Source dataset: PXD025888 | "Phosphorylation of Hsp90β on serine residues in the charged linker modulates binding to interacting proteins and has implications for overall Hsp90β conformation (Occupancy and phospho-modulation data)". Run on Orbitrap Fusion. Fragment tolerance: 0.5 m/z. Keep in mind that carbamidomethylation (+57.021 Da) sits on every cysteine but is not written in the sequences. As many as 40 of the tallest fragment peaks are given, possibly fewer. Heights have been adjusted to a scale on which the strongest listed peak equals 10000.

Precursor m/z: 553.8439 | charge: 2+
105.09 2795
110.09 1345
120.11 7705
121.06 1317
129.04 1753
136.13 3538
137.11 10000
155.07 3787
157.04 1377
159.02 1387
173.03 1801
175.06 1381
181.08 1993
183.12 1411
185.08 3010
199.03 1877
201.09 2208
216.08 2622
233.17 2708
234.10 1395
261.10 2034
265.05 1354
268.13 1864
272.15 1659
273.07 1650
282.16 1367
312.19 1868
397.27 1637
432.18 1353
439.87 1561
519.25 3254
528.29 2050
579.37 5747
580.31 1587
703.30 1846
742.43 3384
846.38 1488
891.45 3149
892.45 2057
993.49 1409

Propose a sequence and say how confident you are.
LDK(+8.01)YPTLLK(+8.01) (prob. 0.99)

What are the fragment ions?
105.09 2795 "?"
110.09 1345 "?"
120.11 7705 "?"
121.06 1317 "?"
129.04 1753 "?"
136.13 3538 "imm(Y)"
137.11 10000 "y1-H2O"
155.07 3787 "y1"
157.04 1377 "?"
159.02 1387 "?"
173.03 1801 "?"
175.06 1381 "?"
181.08 1993 "?"
183.12 1411 "?"
185.08 3010 "?"
199.03 1877 "?"
201.09 2208 "a2"
216.08 2622 "?"
233.17 2708 "?"
234.10 1395 "?"
261.10 2034 "?"
265.05 1354 "?"
268.13 1864 "y2"
272.15 1659 "?"
273.07 1650 "?"
282.16 1367 "?"
312.19 1868 "?"
397.27 1637 "?"
432.18 1353 "?"
439.87 1561 "y7^2"
519.25 3254 "?"
528.29 2050 "b4"
579.37 5747 "y5"
580.31 1587 "y5 iso1"
703.30 1846 "?"
742.43 3384 "y6"
846.38 1488 "?"
891.45 3149 "?"
892.45 2057 "?"
993.49 1409 "y8"

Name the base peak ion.
You are looking at y1-H2O at m/z 137.11, which corresponds to the last residue (K), charge 1+ after loss of water.